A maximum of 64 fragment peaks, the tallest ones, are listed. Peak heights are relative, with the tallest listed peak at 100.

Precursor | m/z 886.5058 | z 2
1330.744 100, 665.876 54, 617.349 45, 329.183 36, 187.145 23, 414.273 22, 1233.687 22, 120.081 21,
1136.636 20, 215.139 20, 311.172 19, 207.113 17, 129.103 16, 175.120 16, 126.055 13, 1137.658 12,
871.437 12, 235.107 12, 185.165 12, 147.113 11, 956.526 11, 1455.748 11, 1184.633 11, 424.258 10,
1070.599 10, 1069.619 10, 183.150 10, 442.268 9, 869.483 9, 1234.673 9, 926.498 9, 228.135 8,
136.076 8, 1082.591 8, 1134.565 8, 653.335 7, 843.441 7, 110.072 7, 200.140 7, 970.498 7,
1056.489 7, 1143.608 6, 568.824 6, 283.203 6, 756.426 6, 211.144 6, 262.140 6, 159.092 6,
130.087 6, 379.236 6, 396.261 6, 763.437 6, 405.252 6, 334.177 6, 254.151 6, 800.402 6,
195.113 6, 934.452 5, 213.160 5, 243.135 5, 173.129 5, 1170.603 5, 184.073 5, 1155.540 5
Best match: TLGGIPPPIYFGALIDK - 99%
Modified residues: none; Formula: C86H134N18O22; Explained intensity: 63%; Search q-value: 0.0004; Source protein: Solute carrier organic anion transporter family member (slco1d1, A0A8M9PU70); Location: 577-593; Protein's organism: Danio rerio; Neutral mass: 1770.997 Da
Interpreted peaks:
1330.744 100 "y12", 665.876 54 "y12^2+", 617.349 45 "y11^2+", 329.183 36 "b4", 187.145 23 "a2", 414.273 22 "a5", 1233.687 22 "y11", 120.081 21 "immonium F",
1136.636 20 "y10", 215.139 20 "b2", 311.172 19 "b4-H2O", 207.113 17 "unassigned", 129.103 16 "y1-H2O", 175.120 16 "unassigned", 126.055 13 "unassigned", 1137.658 12 "unassigned",
871.437 12 "unassigned", 235.107 12 "unassigned", 185.165 12 "unassigned", 147.113 11 "y1", 956.526 11 "unassigned", 1455.748 11 "unassigned", 1184.633 11 "unassigned", 424.258 10 "b5-H2O",
1070.599 10 "unassigned", 1069.619 10 "unassigned", 183.150 10 "internal IP-CO", 442.268 9 "b5", 869.483 9 "unassigned", 1234.673 9 "unassigned", 926.498 9 "y8", 228.135 8 "internal LGG",
136.076 8 "immonium Y", 1082.591 8 "unassigned", 1134.565 8 "unassigned", 653.335 7 "unassigned", 843.441 7 "unassigned", 110.072 7 "unassigned", 200.140 7 "unassigned", 970.498 7 "unassigned",
1056.489 7 "unassigned", 1143.608 6 "unassigned", 568.824 6 "y10^2+", 283.203 6 "unassigned", 756.426 6 "unassigned", 211.144 6 "internal IP", 262.140 6 "y2", 159.092 6 "unassigned",
130.087 6 "y1-NH3", 379.236 6 "unassigned", 396.261 6 "unassigned", 763.437 6 "y7", 405.252 6 "internal IPPP", 334.177 6 "unassigned", 254.151 6 "b3-H2O", 800.402 6 "unassigned",
195.113 6 "internal PP", 934.452 5 "unassigned", 213.160 5 "unassigned", 243.135 5 "unassigned", 173.129 5 "unassigned", 1170.603 5 "unassigned", 184.073 5 "unassigned", 1155.540 5 "unassigned"

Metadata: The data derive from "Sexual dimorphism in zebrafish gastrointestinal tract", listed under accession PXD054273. Sampled organism(s): Danio rerio. Conditions of this sample: material: gastrointestinal tract. Enzyme: trypsin. Recorded with HCD fragmentation (instrument: Q Exactive HF).